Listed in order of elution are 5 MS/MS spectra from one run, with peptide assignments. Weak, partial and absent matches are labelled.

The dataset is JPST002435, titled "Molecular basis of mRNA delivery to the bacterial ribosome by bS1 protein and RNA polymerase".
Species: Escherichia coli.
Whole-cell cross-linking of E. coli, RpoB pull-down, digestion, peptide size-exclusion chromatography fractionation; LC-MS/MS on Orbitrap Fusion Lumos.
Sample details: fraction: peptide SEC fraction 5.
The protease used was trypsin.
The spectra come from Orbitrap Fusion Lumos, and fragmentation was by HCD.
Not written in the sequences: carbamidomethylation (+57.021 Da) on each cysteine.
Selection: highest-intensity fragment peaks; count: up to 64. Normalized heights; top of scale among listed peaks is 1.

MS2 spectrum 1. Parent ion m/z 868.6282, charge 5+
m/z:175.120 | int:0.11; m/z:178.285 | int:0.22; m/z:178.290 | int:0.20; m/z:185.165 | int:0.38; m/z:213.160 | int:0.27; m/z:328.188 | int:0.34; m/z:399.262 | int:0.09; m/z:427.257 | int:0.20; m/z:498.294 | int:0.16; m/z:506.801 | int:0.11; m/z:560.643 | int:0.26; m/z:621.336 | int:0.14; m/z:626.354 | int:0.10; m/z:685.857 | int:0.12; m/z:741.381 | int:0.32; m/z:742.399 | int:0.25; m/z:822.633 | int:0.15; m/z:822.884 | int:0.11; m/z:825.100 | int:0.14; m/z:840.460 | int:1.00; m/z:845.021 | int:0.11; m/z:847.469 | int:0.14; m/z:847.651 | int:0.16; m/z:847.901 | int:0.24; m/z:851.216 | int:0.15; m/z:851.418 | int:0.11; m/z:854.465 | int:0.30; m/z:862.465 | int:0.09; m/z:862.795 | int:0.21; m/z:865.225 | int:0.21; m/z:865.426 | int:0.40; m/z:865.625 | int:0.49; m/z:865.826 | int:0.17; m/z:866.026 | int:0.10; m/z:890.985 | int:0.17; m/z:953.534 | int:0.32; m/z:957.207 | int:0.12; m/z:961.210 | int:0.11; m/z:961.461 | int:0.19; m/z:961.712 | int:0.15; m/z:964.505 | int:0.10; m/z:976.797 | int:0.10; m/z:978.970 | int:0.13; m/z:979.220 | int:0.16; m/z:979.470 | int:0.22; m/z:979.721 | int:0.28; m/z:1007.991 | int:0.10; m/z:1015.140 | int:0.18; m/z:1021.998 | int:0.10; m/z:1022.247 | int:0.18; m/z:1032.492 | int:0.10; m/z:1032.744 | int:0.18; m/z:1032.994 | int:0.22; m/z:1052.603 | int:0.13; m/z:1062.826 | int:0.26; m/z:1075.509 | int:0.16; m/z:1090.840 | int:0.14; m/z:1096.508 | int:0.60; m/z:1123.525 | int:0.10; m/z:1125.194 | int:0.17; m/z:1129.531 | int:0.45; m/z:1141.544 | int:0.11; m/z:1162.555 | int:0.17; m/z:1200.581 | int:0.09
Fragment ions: y1 +R at 175.120, y8^2 at 506.801, y11^2 +GGD at 621.336, y12^2 +E at 685.857, y13^2 +I at 742.399, y15^2 +PV at 840.460, y15^3 at 560.643, y16^2 +T at 890.985, y17^2 +M[Oxidation] at 964.505, y26^3 at 976.797, y27^3 +D at 1015.140, y28^3 +E[Methyl] at 1062.826, y29^3 +T at 1096.508, y30^3 +V at 1129.531, y31^3 +V at 1162.555, b2 +LV at 213.160, b3 +D at 328.188, b4 +V at 427.257, b5 +A at 498.294, b6 +Q at 626.354, b7 +D at 741.381, b8 +L at 854.465, b9 +V at 953.534, b10 +V at 1052.603, a2 at 185.165, a4 at 399.262, precursor-17^5 at 865.225, precursor-17^5 iso1 at 865.426, precursor-17^5 iso2 at 865.625, precursor-17^5 iso3 at 865.826
Interpretation: LVDVAQDLVVTE[Methyl]DDCGTHEGIMM[Oxidation]TPVIEGGDVKEPLRDR
Reliability: 0.30
Runners-up: LVDVAQDLVVTEDDCGTHE[Methyl]GIMM[Oxidation]TPVIEGGDVKEPLRDR (prob. 0.30); LVDVAQDLVVTEDD[Methyl]CGTHEGIMM[Oxidation]TPVIEGGDVKEPLRDR (prob. 0.10); LVDVAQDLVVTED[Methyl]DCGTHEGIMM[Oxidation]TPVIEGGDVKEPLRDR (prob. 0.10)
Localization is not certain.

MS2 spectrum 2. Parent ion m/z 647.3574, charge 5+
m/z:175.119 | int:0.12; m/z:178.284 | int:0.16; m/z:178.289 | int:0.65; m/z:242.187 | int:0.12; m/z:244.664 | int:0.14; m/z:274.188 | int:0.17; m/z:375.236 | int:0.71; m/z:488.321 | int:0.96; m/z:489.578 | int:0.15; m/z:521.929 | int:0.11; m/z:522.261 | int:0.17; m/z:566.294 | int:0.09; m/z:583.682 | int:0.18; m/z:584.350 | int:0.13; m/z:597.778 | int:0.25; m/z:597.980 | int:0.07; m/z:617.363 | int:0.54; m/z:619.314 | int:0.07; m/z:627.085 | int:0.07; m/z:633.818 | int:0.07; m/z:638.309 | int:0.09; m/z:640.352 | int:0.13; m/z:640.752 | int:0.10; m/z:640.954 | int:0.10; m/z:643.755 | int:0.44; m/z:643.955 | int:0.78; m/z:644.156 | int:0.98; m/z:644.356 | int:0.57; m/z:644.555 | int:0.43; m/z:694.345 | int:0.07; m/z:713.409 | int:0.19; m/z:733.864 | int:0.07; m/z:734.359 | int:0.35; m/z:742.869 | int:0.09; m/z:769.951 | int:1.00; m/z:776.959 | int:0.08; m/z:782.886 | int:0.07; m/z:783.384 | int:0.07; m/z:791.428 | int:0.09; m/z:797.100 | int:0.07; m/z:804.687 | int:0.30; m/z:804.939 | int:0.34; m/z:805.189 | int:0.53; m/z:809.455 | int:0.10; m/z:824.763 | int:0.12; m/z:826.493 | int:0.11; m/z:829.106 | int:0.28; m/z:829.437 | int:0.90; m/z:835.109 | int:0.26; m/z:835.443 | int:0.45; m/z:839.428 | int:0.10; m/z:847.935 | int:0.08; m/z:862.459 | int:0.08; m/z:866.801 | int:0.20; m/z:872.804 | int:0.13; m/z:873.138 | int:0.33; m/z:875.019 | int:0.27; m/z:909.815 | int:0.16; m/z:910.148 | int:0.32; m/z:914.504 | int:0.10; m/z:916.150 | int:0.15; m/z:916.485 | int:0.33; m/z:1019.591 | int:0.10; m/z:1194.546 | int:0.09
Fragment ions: none
Interpretation: no confident match

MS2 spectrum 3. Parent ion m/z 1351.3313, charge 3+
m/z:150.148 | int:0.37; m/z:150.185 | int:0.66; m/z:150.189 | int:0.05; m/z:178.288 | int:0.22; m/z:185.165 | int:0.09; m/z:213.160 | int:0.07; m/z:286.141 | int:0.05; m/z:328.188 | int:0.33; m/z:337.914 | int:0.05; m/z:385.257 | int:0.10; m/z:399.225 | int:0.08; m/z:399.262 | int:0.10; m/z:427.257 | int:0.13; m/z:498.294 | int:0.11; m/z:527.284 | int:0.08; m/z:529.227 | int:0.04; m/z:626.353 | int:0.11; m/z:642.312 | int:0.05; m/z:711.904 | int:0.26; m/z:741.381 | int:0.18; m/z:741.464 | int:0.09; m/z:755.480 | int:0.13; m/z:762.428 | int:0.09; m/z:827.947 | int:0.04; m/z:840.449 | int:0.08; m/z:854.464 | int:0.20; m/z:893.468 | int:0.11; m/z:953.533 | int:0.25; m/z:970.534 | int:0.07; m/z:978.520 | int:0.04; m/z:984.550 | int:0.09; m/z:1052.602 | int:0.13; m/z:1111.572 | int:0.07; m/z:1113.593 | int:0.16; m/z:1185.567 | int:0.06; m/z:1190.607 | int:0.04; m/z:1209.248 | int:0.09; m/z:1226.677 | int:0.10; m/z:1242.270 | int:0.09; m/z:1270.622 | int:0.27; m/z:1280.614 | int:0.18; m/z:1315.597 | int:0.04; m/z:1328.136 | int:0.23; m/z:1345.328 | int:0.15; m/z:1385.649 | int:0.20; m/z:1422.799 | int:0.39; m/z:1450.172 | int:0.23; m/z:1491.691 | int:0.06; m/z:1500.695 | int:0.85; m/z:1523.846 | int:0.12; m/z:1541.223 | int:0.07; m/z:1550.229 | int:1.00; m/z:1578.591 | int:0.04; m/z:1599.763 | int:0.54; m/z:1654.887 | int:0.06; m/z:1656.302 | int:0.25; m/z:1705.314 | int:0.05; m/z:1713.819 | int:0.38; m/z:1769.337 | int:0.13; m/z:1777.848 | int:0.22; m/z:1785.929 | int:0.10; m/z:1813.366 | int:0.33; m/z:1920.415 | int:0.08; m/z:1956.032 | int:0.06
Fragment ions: y3 +PLR at 385.257, y6 +VKE[Methyl] at 755.480, y9 +GGD at 984.550, y10 +E at 1113.593, y11 +I at 1226.677, y13 +PV at 1422.799, y13^2 at 711.904, y14 +T at 1523.846, y14^2 at 762.428, y15 +M at 1654.887, y15^2 at 827.947, y16 +M at 1785.929, y16^2 at 893.468, y18 +GI at 1956.032, y18^2 at 978.520, y20^2 +HE at 1111.572, y22^2 +GT at 1190.607, y23^2 +C at 1270.622, y24^2 +D at 1328.136, y25^2 +D at 1385.649, y26^2 +E at 1450.172, y27^2 +T at 1500.695, y28^2 +V at 1550.229, y29^2 +V at 1599.763, y30^2 +L at 1656.302, y31^2 +D at 1713.819, y32^2 +Q at 1777.848, y33^2 +A at 1813.366, y34^3 +V at 1242.270, y35^2 +D at 1920.415, y35^3 at 1280.614, b2 +LV at 213.160, b3 +D at 328.188, b4 +V at 427.257, b5 +A at 498.294, b6 +Q at 626.353, b7 +D at 741.381, b8 +L at 854.464, b9 +V at 953.533, b10 +V at 1052.602, b24^2 at 1315.597, y27-18^2 at 1491.691, y28-18^2 at 1541.223, y31-17^2 at 1705.314, y32-17^2 at 1769.337, a2 at 185.165, a4 at 399.262, precursor-18^3 at 1345.328, DVA internal at 286.141, VIEG internal at 399.225
Interpretation: LVDVAQDLVVTEDDCGTHEGIMMTPVIEGGDVKE[Methyl]PLR
Reliability: 0.45
Runners-up: LVDVAQDLVVTEDDCGTHEGIMMTPVIE[Methyl]GGDVKEPLR (prob. 0.25); LVDVAQDLVVTEDDCGTHEGIMMTPVIEGGD[Methyl]VKEPLR (prob. 0.10); LVDVAQDLVVTEDDCGTHEGIMMTPVIEGGDVK[Methyl]EPLR (prob. 0.10)
Localization is not certain.

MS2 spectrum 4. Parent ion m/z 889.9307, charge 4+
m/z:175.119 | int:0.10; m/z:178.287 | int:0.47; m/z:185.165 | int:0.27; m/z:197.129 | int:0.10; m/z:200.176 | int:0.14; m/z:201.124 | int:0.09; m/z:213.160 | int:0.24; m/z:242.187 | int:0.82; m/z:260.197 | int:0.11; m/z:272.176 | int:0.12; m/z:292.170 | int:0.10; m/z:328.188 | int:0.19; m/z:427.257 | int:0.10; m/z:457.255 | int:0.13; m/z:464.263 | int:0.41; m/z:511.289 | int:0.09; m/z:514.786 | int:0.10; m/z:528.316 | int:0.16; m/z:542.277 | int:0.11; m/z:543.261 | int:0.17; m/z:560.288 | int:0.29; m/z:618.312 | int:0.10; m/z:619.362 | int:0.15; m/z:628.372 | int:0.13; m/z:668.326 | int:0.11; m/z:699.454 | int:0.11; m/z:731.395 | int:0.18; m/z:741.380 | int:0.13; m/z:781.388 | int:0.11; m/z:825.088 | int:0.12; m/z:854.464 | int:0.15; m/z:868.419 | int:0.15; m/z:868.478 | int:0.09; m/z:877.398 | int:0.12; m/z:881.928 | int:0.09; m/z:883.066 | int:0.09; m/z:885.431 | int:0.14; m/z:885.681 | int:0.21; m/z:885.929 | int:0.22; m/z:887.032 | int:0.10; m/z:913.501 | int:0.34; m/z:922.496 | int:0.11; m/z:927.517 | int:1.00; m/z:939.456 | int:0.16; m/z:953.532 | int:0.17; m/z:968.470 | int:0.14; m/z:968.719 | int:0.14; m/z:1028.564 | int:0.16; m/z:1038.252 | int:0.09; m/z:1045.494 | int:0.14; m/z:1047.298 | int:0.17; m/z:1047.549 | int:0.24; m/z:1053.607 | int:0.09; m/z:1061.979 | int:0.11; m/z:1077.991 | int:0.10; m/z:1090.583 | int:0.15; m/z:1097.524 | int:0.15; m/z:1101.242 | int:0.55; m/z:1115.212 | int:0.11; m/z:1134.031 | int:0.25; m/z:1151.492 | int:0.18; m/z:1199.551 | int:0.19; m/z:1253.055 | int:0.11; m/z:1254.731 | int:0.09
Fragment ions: none
Interpretation: no confident match

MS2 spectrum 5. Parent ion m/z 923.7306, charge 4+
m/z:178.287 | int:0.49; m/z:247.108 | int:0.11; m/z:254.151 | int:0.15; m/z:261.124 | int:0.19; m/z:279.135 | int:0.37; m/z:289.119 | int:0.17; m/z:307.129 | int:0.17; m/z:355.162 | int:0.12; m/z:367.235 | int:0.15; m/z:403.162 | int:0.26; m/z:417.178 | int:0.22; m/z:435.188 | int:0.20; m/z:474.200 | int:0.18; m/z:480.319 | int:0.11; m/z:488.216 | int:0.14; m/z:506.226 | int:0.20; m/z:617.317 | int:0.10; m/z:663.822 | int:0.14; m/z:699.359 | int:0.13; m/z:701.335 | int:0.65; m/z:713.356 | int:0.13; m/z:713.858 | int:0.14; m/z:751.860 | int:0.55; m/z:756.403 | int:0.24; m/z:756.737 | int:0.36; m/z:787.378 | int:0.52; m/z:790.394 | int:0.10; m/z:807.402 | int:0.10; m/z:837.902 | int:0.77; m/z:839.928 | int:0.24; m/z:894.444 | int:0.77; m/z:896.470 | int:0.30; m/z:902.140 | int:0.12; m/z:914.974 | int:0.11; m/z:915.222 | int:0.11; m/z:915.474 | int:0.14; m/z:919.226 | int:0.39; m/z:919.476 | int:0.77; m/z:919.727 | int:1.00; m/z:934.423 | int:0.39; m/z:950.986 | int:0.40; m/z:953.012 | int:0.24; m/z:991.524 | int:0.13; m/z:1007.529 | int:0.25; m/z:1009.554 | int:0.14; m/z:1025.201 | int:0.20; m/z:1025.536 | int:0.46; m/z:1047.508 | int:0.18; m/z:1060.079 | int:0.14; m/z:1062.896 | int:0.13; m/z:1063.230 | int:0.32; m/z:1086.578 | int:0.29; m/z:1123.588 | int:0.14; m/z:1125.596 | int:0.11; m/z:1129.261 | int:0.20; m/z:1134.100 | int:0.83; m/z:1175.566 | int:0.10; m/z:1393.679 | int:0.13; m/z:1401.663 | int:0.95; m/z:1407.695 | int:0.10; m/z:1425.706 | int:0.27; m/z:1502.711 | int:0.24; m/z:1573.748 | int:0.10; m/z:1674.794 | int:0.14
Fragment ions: y5 at 617.317, y8 +GME at 934.423, y9 +L at 1047.508, y10 +Q at 1175.566, y12 +PE at 1401.663, y12^2 at 701.335, y13 +T at 1502.711, y13^2 at 751.860, y14 +A at 1573.748, y14^2 at 787.378, y15 +T at 1674.794, y15^2 at 837.902, y16^2 +L at 894.444, y17^2 +L at 950.986, y18^2 +L at 1007.529, y21^2 +PGV at 1134.100, y21^3 at 756.403, y28^3 at 1025.201, y29^3 +I at 1062.896, y30^3 +A at 1086.578, y31^3 +Q at 1129.261, b2 +E[Methyl]Y at 307.129, b3 +Q at 435.188, b4 +A at 506.226, b11^2 at 663.822, b12 +V at 1425.706, b12^2 at 713.356, b14^2 +PG at 790.394, b15^2 +V at 839.928, b16^2 +L at 896.470, b17^2 +L at 953.012, b18^2 +L at 1009.554, b19^2 +T at 1060.079, y21-17^2 at 1125.596, b2-18 at 289.119, b3-18 at 417.178, b4-18 at 488.216, b12-18 at 1407.695, a2 at 279.135, precursor-18^4 at 919.226, precursor-17^4 at 919.476, VPG internal at 254.151, PEQ internal at 355.162, PGVL internal at 367.235, PGVLL internal at 480.319, b12^2 iso1 at 713.858, y21^3 iso1 at 756.737, precursor-17^4 iso1 at 919.727, y28^3 iso1 at 1025.536, y29^3 iso1 at 1063.230
Interpretation: E[Methyl]YQAIEQLAEHVPGVLLLTATPEQLGMESHFAR
Reliability: 0.85